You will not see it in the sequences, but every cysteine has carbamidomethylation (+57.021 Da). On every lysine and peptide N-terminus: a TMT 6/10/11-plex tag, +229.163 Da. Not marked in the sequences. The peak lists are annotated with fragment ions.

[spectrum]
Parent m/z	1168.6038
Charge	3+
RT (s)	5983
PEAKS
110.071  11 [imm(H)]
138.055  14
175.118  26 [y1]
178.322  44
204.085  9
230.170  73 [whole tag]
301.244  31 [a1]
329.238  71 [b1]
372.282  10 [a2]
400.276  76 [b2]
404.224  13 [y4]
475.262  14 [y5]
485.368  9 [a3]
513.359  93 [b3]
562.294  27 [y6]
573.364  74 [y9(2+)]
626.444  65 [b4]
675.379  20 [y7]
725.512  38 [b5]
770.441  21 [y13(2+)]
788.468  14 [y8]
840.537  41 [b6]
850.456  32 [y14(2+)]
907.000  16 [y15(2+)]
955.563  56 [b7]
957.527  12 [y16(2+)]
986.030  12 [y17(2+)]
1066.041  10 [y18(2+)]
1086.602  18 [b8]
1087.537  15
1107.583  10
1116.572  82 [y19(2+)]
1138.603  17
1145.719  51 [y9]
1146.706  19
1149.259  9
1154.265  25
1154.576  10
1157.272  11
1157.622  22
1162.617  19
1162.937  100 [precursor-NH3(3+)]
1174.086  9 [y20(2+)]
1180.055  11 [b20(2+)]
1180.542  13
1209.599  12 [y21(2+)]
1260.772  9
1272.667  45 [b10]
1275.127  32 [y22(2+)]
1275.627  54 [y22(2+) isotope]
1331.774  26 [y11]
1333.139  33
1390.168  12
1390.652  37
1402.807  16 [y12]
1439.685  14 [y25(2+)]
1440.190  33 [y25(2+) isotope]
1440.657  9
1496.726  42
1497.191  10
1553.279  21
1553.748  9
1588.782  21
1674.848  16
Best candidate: VAILVDDMADTCGTICHAADKLLSAGATR
Reliability: very high
Mods: only the fixed ones | Molecular formula: C142[13C]8H253N39[15N]2O48S3 | Monoisotopic mass: 3502.7988 Da | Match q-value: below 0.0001 | Neutral mass: 3502.790 Da | Residues the ladder does not order: A19-D20, G26-T28

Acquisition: Biological source: Homo sapiens. Sample conditions: material: cultured cells. enzyme=trypsin. Instrument used: Orbitrap Fusion Lumos. Fragmentation used: HCD.